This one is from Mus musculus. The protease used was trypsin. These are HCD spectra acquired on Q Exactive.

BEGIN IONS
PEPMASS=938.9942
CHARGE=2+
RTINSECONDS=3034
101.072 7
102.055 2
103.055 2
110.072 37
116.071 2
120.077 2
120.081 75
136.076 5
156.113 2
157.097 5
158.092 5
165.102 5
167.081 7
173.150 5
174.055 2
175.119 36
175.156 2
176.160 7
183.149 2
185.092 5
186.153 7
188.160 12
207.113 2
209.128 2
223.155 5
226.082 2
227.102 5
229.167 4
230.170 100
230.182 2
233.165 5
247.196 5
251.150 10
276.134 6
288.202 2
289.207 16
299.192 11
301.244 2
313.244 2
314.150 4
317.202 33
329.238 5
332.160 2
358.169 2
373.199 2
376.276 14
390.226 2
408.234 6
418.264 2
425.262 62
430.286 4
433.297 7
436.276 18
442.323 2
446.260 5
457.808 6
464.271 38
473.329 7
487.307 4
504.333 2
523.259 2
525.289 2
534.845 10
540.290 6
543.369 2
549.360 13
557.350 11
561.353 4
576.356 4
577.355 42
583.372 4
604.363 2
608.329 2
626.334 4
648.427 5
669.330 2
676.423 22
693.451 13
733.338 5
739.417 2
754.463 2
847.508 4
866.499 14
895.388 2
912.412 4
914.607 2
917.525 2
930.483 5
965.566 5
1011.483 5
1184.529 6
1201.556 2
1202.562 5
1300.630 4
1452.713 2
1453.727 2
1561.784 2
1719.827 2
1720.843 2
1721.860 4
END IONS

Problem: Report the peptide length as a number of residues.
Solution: 13 residues.

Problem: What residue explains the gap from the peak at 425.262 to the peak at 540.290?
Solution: Observed difference: 115.028. Matching residue: aspartate (D). Residue mass: 115.027.

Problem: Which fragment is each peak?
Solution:
102.055 immonium E
110.072 immonium H
120.081 immonium F
158.092 y1-NH3
175.119 y1
223.155 internal-HL-CO
230.170 intact tag
251.150 internal-HL
288.202 y2
289.207 a1
317.202 b1
408.234 y3-NH3
425.262 y3
436.276 a2
446.260 b2-H2O
464.271 b2
523.259 y4-NH3
540.290 y4
549.360 a3
577.355 b3
648.427 a4
669.330 y5
676.423 b4
866.499 b5
895.388 y7-NH3
912.412 y7
930.483 prec-NH3++
965.566 b6
1011.483 y8
1184.529 y9-NH3
1201.556 y9
1300.630 y10
1452.713 b10
1453.727 b10 isotope

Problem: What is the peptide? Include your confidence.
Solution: (tmt)-SFLVW(kyn)VNEEDHLR
Match probability: 90%

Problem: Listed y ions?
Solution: y1, y2, y3, y4, y5, y7, y8, y9 and y10.

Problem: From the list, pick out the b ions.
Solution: b1, b2, b3, b4, b5, b6 and b10.

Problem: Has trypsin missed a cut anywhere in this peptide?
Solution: The peptide contains none.

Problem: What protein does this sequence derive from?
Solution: Creatine kinase M-type (Ckm, P07310), residues 224 to 236.